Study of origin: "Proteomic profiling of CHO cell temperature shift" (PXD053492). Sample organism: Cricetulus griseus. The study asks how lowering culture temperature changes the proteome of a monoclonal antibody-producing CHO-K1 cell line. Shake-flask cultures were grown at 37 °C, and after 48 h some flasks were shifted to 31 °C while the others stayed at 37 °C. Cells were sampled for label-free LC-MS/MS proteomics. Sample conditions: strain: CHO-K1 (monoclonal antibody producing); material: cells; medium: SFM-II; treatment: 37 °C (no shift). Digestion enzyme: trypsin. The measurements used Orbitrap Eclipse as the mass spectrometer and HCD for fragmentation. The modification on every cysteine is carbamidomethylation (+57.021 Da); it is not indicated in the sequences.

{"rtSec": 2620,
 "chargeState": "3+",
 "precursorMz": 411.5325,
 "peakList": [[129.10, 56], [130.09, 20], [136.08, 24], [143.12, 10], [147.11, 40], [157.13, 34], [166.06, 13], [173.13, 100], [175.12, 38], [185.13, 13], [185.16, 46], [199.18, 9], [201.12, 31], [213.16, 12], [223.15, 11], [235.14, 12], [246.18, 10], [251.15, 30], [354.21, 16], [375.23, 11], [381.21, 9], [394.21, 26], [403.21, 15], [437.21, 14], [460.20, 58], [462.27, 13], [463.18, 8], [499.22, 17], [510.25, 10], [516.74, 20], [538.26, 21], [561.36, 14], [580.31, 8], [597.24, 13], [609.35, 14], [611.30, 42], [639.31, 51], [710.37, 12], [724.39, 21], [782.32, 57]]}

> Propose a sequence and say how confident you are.
SLLHGQCFDR, 99%

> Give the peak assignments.
mz,ion
175.12,y1
437.21,y3
597.24,y4
782.32,y6
460.20,y7^2
516.74,y8^2
201.12,b2
173.13,a2
Apparently also in the isolation window: LVTEFSK, charge 2, m/z 412.23; its peaks: y1 147.11, b2 213.16, y3 381.21, y4 510.25, y5 611.30, y6 710.37